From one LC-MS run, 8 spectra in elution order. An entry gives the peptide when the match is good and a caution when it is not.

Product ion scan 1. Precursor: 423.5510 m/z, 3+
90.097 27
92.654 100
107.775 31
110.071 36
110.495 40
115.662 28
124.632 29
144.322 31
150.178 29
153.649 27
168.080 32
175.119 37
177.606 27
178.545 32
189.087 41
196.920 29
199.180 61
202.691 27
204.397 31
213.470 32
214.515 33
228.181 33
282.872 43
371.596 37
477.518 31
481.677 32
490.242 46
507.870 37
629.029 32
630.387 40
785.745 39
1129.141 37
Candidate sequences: no reliable match

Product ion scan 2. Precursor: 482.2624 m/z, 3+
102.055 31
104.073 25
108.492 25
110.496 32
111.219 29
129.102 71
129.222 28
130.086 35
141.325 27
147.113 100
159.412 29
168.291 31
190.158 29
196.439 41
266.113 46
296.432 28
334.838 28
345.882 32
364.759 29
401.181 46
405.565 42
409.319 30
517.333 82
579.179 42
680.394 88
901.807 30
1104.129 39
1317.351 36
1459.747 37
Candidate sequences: no peptide assigned

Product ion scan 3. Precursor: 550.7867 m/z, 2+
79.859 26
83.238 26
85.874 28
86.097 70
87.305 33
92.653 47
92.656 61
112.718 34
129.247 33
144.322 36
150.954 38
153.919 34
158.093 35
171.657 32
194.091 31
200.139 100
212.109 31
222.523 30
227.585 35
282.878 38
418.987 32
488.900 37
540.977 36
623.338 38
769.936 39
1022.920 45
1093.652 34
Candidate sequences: none found

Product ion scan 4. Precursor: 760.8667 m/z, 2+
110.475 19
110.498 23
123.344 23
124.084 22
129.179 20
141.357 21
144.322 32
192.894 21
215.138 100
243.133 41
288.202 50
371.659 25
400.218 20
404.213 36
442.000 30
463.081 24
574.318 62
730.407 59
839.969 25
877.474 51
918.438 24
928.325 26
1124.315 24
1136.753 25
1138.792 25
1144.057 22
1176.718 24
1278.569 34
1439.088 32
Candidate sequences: unassigned

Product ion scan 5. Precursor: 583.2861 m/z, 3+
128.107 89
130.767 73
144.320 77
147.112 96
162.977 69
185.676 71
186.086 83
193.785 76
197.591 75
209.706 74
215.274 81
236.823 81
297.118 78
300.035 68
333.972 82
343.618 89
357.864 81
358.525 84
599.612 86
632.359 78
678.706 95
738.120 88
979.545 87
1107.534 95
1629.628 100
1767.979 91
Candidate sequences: unknown

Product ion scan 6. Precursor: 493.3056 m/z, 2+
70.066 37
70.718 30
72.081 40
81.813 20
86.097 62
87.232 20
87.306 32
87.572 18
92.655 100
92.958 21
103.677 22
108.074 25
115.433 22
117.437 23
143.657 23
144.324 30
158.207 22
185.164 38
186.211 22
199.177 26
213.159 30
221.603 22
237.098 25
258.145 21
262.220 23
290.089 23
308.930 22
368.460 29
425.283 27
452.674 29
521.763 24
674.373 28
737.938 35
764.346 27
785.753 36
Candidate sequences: not identified

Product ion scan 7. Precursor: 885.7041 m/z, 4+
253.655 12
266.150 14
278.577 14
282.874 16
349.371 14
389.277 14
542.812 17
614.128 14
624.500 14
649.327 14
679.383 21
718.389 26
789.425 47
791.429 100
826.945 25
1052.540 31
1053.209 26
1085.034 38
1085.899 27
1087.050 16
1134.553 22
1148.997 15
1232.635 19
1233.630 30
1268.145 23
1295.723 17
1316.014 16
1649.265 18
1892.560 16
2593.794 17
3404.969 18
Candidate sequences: no confident match

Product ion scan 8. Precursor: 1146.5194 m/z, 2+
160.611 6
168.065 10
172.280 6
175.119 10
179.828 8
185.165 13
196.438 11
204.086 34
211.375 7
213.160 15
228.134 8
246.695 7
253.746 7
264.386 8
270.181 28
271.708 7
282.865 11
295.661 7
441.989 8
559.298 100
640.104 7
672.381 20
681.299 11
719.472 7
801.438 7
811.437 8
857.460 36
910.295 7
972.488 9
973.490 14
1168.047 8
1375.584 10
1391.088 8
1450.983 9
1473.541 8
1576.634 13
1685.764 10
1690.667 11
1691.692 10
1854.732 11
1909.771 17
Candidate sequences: not identified

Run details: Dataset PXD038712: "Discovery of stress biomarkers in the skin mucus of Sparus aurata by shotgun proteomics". Sample: Sparus aurata. The sample: material: skin mucus; treatment: hypoxia. Proteins were digested with trypsin. For these measurements the instrument was Q Exactive.